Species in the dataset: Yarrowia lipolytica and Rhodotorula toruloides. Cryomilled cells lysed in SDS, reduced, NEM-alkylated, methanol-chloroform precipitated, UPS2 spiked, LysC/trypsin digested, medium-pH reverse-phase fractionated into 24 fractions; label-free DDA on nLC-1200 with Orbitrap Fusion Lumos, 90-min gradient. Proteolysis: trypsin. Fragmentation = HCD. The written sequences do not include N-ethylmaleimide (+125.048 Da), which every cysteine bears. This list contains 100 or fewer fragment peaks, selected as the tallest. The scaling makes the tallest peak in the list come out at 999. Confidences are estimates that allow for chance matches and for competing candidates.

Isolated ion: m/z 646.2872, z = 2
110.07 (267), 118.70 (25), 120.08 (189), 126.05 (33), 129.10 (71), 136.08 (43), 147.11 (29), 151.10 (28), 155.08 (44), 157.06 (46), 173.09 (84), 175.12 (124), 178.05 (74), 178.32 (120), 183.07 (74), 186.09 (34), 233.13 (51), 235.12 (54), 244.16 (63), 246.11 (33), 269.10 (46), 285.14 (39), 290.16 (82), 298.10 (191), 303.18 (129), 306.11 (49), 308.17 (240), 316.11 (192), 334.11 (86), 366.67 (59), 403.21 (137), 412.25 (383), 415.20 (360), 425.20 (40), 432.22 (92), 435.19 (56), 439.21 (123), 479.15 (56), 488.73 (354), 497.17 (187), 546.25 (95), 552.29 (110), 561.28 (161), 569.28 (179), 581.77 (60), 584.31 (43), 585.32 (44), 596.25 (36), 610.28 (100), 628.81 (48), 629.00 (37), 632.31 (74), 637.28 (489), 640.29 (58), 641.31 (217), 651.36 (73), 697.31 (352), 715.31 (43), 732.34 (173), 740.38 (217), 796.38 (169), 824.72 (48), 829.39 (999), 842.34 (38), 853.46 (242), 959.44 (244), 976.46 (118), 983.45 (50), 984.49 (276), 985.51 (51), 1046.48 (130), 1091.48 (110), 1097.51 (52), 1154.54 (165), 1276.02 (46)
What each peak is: H immonium = 110.07 | F immonium = 120.08 | Y immonium = 136.08 | a2 = 173.09 | y1 = 175.12 | b2-H2O = 183.07 | b3-H2O = 298.10 | y2 = 303.18 | b3 = 316.11 | y5 2+ = 366.67 | y6 2+ = 415.20 | y3 = 432.22 | y7 2+ = 488.73 | y8 2+ = 546.25 | y4 = 569.28 | y9 2+ = 581.77 | precursor-H2O 2+ = 637.28 | y5-NH3 = 715.31 | y5 = 732.34 | y6 = 829.39 | b7-H2O = 842.34 | y7-NH3 = 959.44 | y7 = 976.46 | y8 = 1091.48
Ranking:
1. EADFPYHEQR 99%
PTMs: none; Calculated mass: 1290.5629 Da; Precursor error: -2.4 ppm; Matched intensity: 48%; Bond coverage: 9 of 9; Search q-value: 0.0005; Neutral mass: 1290.560 Da